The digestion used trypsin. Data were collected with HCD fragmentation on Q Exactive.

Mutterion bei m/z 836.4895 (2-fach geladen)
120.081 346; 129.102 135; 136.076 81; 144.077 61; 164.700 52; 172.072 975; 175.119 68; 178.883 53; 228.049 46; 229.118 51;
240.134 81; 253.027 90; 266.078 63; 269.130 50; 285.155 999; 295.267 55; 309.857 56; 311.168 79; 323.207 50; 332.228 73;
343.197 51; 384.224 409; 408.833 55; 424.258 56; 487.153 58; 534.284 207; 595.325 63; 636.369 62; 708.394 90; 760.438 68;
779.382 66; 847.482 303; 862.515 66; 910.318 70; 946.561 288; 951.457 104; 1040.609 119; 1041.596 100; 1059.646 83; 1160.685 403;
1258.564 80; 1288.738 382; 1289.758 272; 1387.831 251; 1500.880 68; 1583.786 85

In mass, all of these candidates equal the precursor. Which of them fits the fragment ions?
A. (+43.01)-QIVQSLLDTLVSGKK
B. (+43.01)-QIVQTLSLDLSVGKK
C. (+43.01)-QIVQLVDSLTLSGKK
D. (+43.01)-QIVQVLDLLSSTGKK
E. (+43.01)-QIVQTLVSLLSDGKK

E

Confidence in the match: strong, 90%
Assignments:
332.228	y3
534.284	y5
847.482	y8
946.561	y9
1059.646	y10
1160.685	y11
1288.738	y12
1387.831	y13
1500.880	y14
172.072	b1
285.155	b2
384.224	b3
129.102	y1-H2O
636.369	y12-NH3 2+
595.325	b5-H2O
708.394	b6-H2O
144.077	a1
343.197	int. QTL